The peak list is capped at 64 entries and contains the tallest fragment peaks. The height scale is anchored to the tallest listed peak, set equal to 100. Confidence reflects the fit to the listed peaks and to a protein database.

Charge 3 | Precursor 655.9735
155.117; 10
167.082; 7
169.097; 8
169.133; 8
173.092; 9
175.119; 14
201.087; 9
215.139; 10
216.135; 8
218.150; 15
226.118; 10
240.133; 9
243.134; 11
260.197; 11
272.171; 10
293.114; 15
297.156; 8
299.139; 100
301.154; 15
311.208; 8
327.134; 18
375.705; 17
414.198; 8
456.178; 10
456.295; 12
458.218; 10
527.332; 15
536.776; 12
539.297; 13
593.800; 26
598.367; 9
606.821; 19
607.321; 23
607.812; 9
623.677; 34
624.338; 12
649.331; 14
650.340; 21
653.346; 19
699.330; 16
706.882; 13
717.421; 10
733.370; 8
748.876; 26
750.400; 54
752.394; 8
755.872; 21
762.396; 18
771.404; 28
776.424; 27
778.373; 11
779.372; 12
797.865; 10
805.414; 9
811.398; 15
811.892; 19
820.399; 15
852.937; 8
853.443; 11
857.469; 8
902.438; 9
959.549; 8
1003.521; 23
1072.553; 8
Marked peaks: {"218.150": "y2", "649.331": "y6", "1003.521": "y9", "699.330": "y12 2+", "755.872": "y13 2+", "820.399": "y14 2+", "327.134": "b2", "456.178": "b3", "1072.553": "y10-H3PO4", "536.776": "y10-H3PO4 2+", "593.800": "y11-H3PO4 2+", "650.340": "y12-H3PO4 2+", "706.882": "y13-H3PO4 2+", "771.404": "y14-H3PO4 2+", "811.398": "y14-H2O 2+", "852.937": "y15-H3PO4 2+", "778.373": "b6-H2O", "299.139": "a2", "215.139": "internal-EI-CO", "243.134": "internal-EI", "293.114": "internal-YE", "811.892": "y14-H2O 2+ isotope", "853.443": "y15-H3PO4 2+ isotope"}
Best candidate: YYEILNS[Phospho]PEKAC[Carbamidomethyl]SLAK (0.99)
Formula: C84H133N20O30PS
Calculated mass: 1964.8955 Da
Mass error: +1.6 ppm
Backbone bonds with an ion: 6 of 15
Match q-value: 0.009
Observed mass: 1964.899 Da
Peptide ends: one end was not made by the enzyme
Order not fixed by the main ion series: L5-S7, P8-K10, A11-L14, A15-K16

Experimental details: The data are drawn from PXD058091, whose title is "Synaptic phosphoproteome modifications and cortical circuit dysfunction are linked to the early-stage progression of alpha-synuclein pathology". The sample is from Mus musculus. Experimental condition: strain: C57; material: sensorimotor cortex homogenate; treatment: alpha-synuclein preformed fibrils; time: 3 months post-injection; extract: phosphopeptide enrichment (PolyMAC). For digestion, trypsin was used. Setup: Orbitrap Fusion Lumos, HCD.